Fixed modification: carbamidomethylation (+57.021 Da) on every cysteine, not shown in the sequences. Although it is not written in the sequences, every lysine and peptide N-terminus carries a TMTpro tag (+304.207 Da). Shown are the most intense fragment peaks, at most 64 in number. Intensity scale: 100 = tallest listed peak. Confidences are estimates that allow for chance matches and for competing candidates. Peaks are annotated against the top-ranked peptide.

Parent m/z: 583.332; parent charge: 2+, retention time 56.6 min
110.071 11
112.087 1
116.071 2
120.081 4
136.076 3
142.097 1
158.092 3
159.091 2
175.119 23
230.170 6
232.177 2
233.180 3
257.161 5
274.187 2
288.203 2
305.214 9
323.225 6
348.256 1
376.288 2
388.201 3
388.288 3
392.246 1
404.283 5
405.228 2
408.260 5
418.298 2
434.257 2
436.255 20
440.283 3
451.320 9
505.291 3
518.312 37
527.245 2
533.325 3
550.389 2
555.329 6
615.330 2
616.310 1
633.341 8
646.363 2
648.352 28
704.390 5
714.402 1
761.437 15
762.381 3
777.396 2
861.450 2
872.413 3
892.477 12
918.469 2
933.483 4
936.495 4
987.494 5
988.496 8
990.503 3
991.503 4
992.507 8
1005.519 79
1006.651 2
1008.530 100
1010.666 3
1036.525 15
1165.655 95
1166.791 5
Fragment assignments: 175.119 [y1 +R], 274.187 [y2 +V], 405.228 [y3 +M], 518.312 [y4 +I], 633.341 [y5 +D], 762.381 [y6 +E], 404.283 [b1 +V], 533.325 [b2 +E], 648.352 [b3 +D], 761.437 [b4 +I], 892.477 [b5 +M], 158.092 [y1-NH3], 257.161 [y2-NH3], 388.201 [y3-NH3], 615.330 [y5-H2O], 616.310 [y5-NH3], 376.288 [a1], 1165.655 [precursor], 112.087 [immonium R-NH3], 305.214 [whole tag]
Putative peptide: VEDIMVR
Certainty: firm
Modifications: only the fixed ones | Monoisotopic mass: 1164.6497 Da | Bonds covered: 6 of 6 | Measured neutral mass: 1164.649 Da

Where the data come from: Sample: Rattus norvegicus. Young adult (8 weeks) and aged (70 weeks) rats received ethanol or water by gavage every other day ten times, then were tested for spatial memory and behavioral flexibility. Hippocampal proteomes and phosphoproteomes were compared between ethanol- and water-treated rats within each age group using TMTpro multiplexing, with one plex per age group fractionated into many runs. Sample conditions: material: hippocampus; time: aged (70 weeks old at start); tmt mix: ethanol gavage and water gavage rats; fraction: 21. Digestion was done with trypsin. Data were collected on Q Exactive HF.